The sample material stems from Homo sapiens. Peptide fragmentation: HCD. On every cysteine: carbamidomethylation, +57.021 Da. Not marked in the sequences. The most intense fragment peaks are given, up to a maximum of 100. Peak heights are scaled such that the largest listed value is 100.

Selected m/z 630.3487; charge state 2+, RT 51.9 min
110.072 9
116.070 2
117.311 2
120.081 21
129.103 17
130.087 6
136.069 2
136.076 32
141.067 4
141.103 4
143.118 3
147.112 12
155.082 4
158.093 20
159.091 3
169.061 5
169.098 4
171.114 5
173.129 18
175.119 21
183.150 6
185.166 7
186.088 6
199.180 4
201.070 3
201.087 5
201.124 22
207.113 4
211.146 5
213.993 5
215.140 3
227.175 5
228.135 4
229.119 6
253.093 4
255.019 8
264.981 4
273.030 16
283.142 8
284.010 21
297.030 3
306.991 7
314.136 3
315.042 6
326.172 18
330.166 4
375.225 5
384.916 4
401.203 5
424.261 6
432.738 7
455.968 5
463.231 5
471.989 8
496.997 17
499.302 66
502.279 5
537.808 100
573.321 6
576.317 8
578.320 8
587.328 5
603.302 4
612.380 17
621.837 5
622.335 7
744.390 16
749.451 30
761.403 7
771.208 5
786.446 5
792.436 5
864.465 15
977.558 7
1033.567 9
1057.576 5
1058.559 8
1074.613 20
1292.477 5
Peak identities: imm H = 110.072 | AP-CO internal = 141.103 | a2 = 158.093 | b2-NH3 = 169.061 | AP internal = 169.098 | y1 = 175.119 | PL-CO internal = 183.150 | b2 = 186.088 | LD-CO internal = 201.124 | PL internal = 211.146 | LN internal = 228.135 | LD internal = 229.119 | DH internal = 253.093 | b3 = 283.142 | PLD internal = 326.172 | y6 2+ = 375.225 | y7 2+ = 432.738 | PLDH internal = 463.231 | y4 = 499.302 | y9 2+ = 537.808 | y10 2+ = 573.321 | PLDHL internal = 576.317 | y5 = 612.380 | p-NH3 2+ = 621.837 | p-NH3 2+ iso1 = 622.335 | y6 = 749.451 | b7 = 761.403 | y7 = 864.465 | y8 = 977.558 | y9-NH3 = 1057.576 | y9 = 1074.613
Proposed sequence: NAPLDHLPLNR (confidence 99%)
Molecular formula: C55H90N18O16 | Share of listed intensity explained: 56% | Bonds covered: 8 of 10 | Neutral mass: 1258.683 Da